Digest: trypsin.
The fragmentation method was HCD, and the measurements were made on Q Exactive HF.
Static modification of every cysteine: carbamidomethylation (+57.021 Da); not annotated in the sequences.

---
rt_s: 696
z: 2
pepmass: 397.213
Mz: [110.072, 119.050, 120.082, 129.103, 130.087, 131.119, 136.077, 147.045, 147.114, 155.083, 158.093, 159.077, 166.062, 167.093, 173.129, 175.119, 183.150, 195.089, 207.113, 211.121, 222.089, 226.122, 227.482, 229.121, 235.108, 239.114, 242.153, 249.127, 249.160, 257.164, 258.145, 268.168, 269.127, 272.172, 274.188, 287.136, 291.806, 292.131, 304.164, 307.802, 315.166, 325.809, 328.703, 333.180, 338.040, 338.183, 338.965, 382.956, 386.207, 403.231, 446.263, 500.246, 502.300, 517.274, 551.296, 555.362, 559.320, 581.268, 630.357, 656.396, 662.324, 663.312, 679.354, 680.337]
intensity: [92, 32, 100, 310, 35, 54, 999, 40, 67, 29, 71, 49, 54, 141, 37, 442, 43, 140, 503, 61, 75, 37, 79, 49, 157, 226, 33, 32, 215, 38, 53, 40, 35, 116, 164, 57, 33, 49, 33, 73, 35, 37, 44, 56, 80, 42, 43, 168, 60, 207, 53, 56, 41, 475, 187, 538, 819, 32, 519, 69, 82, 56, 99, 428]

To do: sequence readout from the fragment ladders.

Precursor neutral mass is 792.411 Da (m/z 397.213, charge state 2+).

y ladder, starting at 19.018 for water plus a proton, read from the C-terminus:
y1 175.119: +156.101 = R
y2 304.164: +129.045 = E
y3 403.231: +99.067 = V
y4 502.300: +99.069 = V
y5 559.320: +57.020 = G
y6 630.357: +71.037 = A
Last y ion to MH+: 163.06 = Y

Starting from a proton (1.007), the b series reads from the N-terminus:
b2 235.108: +234.101 = perhaps A + Y, or F + S, or H + P (order unknown)
b3 292.131: +57.023 = G

Result: YAGVVER, 792.413 Da (calculated).

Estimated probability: 0.99
Matched peaks: 136.077 immonium Y | 559.320 y5 | 630.357 y6 | 207.113 a2 | 175.119 y1 | 403.231 y3 | 235.108 b2 | 158.093 y1-NH3 | 386.207 y3-NH3 | 287.136 y2-NH3 | 292.131 b3 | 502.300 y4 | 304.164 y2